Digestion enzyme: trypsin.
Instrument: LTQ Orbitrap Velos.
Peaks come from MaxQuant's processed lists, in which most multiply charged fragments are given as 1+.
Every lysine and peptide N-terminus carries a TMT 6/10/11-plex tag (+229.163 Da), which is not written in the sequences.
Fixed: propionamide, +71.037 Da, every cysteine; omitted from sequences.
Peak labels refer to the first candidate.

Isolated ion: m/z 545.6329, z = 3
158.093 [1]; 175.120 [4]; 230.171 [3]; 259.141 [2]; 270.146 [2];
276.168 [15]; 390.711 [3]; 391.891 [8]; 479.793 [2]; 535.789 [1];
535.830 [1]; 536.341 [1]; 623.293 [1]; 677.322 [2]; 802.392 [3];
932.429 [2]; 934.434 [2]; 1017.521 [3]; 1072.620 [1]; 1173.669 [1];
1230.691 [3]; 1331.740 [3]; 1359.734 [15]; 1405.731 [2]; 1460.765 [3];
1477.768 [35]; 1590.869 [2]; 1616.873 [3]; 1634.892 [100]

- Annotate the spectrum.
  parent	1634.892
y2	276.168
b9	1359.734
y1	175.120
a9	1331.740
cleaved tag	230.171
b8	1230.691
b5(2+)	479.793
y8	934.434
y6	677.322
y2-17	259.141
b6	1072.620
b7	1173.669
y1-17	158.093

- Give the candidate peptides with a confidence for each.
  GKGQENTGETR 99%

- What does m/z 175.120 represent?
  The m/z 175.120 peak is y1, meaning the last residue (R), charge 1+.

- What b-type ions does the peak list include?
  b5, b6, b7, b8 and b9.

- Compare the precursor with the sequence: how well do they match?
  The calculated m/z comes out at 545.6336, for an error of -1.3 ppm.